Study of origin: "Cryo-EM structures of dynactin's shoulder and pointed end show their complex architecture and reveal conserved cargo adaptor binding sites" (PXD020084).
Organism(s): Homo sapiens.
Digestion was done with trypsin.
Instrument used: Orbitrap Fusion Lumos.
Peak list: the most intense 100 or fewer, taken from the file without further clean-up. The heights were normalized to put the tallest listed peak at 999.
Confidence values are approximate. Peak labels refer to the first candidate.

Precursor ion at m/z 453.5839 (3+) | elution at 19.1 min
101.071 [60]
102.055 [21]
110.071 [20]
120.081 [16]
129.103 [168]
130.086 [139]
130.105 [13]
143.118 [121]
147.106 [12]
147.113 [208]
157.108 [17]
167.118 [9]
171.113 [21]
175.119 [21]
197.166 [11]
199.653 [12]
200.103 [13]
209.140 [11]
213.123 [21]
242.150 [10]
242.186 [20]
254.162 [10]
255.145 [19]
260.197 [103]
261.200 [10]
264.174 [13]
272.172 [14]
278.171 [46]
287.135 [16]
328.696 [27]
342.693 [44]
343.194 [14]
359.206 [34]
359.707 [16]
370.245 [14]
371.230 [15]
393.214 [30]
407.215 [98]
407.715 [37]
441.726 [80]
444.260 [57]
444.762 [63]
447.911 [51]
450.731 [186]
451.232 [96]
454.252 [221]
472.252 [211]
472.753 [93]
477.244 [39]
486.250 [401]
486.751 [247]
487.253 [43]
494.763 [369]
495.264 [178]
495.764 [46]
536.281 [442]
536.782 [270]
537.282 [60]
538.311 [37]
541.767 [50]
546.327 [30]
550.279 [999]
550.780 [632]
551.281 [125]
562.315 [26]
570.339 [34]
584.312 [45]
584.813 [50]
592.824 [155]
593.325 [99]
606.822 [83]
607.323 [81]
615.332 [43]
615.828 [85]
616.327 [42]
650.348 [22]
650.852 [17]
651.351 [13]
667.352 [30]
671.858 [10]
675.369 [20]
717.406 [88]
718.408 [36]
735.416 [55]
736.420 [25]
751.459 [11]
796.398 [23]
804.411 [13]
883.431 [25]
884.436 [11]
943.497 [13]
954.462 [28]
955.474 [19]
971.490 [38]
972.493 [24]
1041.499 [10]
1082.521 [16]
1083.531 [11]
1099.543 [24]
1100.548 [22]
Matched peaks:
147.113: y1 +K
260.197: y2 +L
546.327: y5 +SAQ
675.369: y6 +E
804.411: y7 +E
157.108: b2²⁺ +RR
278.171: b4²⁺ +LE
342.693: b5²⁺ +E
407.215: b6²⁺ +E
450.731: b7²⁺ +S
971.490: b8 +A
486.250: b8²⁺
1099.543: b9 +Q
550.279: b9²⁺
606.822: b10²⁺ +L
129.103: y1-H2O
130.086: y1-NH3
242.186: y2-H2O
370.245: y3-H2O
371.230: y3-NH3
592.824: y10-H2O²⁺
538.311: b4-NH3
667.352: b5-NH3
796.398: b6-NH3
883.431: b7-NH3
441.726: b7-H2O²⁺
954.462: b8-NH3
477.244: b8-H2O²⁺
1082.521: b9-NH3
541.767: b9-NH3²⁺
943.497: a8
447.911: prec-NH3³⁺
200.103: AQ internal
242.150: QL internal
287.135: SAQ internal
101.071: Q immonium
102.055: E immonium
130.105: y1-H2O M+1
261.200: y2 M+1
343.194: b5²⁺ M+1
407.715: b6²⁺ M+1
451.232: b7²⁺ M+1
486.751: b8²⁺ M+1
487.253: b8²⁺ M+2
550.780: b9²⁺ M+1
551.281: b9²⁺ M+2
593.325: y10-H2O²⁺ M+1
607.323: b10²⁺ M+1
884.436: b7-NH3 M+1
955.474: b8-NH3 M+1
972.493: b8 M+1
1083.531: b9-NH3 M+1
1100.548: b9 M+1
Best hit: RRLEEESAQLK
Confidence: 99%
Alternative assignments: n/a
Modified residues: none
Elemental formula: C56H99N19O20
Monoisotopic mass: 1357.7314 Da
Mass error: -1.1 ppm
Intensity explained: 61%
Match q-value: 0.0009
Order taken from the database: L3-E4